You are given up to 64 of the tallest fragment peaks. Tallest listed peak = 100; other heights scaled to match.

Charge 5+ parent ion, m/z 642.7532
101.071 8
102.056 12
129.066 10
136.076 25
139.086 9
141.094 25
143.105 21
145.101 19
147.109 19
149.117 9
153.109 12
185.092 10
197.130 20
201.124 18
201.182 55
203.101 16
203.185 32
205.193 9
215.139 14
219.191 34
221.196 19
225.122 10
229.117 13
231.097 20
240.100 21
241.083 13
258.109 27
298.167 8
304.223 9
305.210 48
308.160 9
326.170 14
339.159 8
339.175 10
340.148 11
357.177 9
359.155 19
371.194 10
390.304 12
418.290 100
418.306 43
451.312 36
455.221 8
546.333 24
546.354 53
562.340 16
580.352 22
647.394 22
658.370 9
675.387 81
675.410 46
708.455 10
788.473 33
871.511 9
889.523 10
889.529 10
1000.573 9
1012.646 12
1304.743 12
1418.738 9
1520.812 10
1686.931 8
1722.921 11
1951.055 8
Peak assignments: 451.312: y1, 580.352: y2, 1012.646: y3, 1304.743: y5, 1520.812: y7, 1722.921: y9, 1951.055: y11, 418.290: b1, 546.354: b2, 675.387: b3, 788.473: b4, 889.529: b5, 562.340: y2-18, 658.370: b3-17, 871.511: b5-18, 390.304: a1, 647.394: a3, 101.071: Imm-Q, 136.076: Imm-Y, 305.210: cleaved tag
Sequence: (+304.21)-IQEITEQLDITTSEYEK(+304.21)EK(+304.21)
Probability correct: 0.99
Elemental formula: C120[13C]21H233N32[15N]3O48
Error: -5.8 ppm
Bonds covered: 12 of 18
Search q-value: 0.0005
Neutral mass: 3208.730 Da
Order not shown by the fragments: E6-L8, D9-I10, S13-E14, Y15-E16

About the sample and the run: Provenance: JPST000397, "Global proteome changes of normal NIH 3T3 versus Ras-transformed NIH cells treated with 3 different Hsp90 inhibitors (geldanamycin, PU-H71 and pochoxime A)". This sample is of Mus musculus origin. Digestion was done with trypsin. The data come from TripleTOF 5600.